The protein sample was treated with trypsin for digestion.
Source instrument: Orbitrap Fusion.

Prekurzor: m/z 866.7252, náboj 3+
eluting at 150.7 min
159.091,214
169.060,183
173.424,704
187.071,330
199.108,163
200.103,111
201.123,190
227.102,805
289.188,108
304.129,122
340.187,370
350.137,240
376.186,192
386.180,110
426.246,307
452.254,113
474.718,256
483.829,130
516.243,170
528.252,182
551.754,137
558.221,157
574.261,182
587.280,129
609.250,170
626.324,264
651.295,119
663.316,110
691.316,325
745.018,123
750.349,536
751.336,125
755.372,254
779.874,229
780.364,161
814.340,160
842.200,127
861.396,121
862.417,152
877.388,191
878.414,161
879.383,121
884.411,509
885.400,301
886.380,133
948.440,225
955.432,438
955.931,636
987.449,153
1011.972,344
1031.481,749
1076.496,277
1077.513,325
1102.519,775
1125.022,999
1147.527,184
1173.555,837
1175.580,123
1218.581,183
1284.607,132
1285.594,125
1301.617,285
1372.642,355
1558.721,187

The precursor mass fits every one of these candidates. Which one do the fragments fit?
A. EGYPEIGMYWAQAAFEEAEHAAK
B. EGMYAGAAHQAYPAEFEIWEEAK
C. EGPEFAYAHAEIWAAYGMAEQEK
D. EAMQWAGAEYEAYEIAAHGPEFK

A = EGYPEIGMYWAQAAFEEAEHAAK. Matching b and y ions: 23 for A, 1 for B, 3 for C and 0 for D.

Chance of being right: 0.99
Interpreted peaks: 159.091 -> imm. W; 169.060 -> b2-18; 187.071 -> b2; 199.108 -> internal-PE-28; 200.103 -> internal-AQ; 201.123 -> y2-17; 227.102 -> internal-PE; 289.188 -> y3; 340.187 -> internal-PEI; 350.137 -> b3; 386.180 -> internal-WAQ; 426.246 -> y4; 516.243 -> y9(2+); 528.252 -> internal-PEIGM; 551.754 -> y10(2+); 558.221 -> b5-18; 587.280 -> y11(2+); 626.324 -> y6; 691.316 -> internal-PEIGMY; 750.349 -> y20(3+); 755.372 -> y7; 779.874 -> y14(2+); 861.396 -> y15(2+); 877.388 -> b8; 884.411 -> y8; 955.432 -> y17(2+); 955.931 -> y17(2+) M+1; 1011.972 -> y18(2+); 1031.481 -> y9; 1076.496 -> y19(2+); 1102.519 -> y10; 1125.022 -> y20(2+); 1173.555 -> y11; 1301.617 -> y12; 1372.642 -> y13; 1558.721 -> y14